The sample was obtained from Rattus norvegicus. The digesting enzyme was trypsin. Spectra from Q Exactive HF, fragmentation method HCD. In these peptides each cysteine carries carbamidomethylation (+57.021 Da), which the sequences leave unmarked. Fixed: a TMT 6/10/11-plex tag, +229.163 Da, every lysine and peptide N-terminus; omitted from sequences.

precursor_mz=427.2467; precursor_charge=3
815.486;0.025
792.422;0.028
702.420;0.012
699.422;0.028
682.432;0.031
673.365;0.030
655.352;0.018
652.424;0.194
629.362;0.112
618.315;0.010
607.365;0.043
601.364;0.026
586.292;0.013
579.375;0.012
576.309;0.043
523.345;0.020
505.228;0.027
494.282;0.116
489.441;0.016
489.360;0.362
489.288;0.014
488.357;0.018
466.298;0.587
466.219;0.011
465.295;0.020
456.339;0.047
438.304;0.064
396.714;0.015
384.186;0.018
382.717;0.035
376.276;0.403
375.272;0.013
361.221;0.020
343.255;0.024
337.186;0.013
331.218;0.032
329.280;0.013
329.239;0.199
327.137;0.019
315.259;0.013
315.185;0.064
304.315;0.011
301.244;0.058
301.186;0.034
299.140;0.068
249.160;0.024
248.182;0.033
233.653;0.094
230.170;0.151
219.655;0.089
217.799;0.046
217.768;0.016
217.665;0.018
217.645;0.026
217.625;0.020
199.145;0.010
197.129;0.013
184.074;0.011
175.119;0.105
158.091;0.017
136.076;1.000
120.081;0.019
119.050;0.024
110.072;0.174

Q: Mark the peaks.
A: {"y1 +R": 175.119, "y3 +VS": 361.221, "y5 +SQ": 576.309, "y6 +P": 673.365, "y6 2+": 337.186, "b1 +T": 331.218, "b2 +Y": 494.282, "b3 +L": 607.365, "y1-NH3": 158.091, "y6-H2O": 655.352, "a3": 579.375, "Y immonium": 136.076, "cleaved tag": 230.170}

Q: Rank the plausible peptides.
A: TYLPSQVSR (0.99)

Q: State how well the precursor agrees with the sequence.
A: Computed m/z 427.2451, giving +3.7 ppm error.